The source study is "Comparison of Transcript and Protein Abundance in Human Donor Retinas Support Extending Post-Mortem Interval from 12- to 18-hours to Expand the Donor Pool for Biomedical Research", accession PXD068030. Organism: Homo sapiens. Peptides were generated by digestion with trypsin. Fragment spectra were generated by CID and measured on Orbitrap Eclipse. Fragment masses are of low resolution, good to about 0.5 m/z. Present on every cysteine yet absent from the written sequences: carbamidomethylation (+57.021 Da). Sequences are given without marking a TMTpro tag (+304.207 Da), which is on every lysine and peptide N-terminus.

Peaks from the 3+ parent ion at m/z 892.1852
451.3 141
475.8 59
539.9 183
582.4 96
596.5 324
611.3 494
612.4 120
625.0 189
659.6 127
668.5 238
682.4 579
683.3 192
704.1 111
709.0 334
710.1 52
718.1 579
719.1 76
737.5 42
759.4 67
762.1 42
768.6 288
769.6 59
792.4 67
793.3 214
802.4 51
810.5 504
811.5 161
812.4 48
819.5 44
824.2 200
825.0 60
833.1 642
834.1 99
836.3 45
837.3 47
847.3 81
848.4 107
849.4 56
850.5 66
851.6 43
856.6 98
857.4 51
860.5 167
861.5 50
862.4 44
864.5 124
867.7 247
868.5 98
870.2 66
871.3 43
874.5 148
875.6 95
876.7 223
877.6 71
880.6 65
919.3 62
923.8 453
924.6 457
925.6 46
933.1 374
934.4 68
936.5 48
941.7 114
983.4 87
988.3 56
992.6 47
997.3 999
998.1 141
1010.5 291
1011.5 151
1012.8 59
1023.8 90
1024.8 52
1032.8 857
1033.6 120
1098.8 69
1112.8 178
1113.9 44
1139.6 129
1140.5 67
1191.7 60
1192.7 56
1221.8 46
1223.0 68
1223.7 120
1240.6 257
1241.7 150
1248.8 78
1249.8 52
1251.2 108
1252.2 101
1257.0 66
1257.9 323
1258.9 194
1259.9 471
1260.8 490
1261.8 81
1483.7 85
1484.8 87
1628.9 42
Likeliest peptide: KVNQIGSVTESLQACK
Reliability: 85%
Close rivals: KVNQIGSVTESIQACK [15%]
Modifications: only the fixed ones | Molecular formula: C97[13C]21H203N25[15N]6O35S | Precursor mass error: +1.2 ppm | Matched intensity: 61% | Precursor neutral mass: 2673.534 Da
Assignments under the best match: y1 (451.3) | b3(2+) (475.8) | b4(2+) (539.9) | b5(2+) (596.5) | y2 (611.3) | y2 M+1 (612.4) | b6(2+) (625.0) | b7(2+) (668.5) | y3 (682.4) | y3 M+1 (683.3) | b8-H2O(2+) (709.0) | b8(2+) (718.1) | b1 (737.5) | b9(2+) (768.6) | y4-H2O (792.4) | y4-NH3 (793.3) | y4 (810.5) | y4 M+1 (811.5) | b2-NH3 (819.5) | b10-H2O(2+) (824.2) | b10(2+) (833.1) | b11-H2O(2+) (867.7) | b11(2+) (876.7) | b12(2+) (933.1) | y6-H2O (992.6) | b13(2+) (997.3) | y6 (1010.5) | y6 M+1 (1011.5) | b14-H2O(2+) (1023.8) | b14(2+) (1032.8) | b15(2+) (1112.8) | y7 (1139.6) | y7 M+1 (1140.5) | b5 (1191.7) | b5 M+1 (1192.7) | y8 (1240.6) | y8 M+1 (1241.7) | b6 (1248.8) | b6 M+1 (1249.8) | y11 (1483.7) | y11 M+1 (1484.8)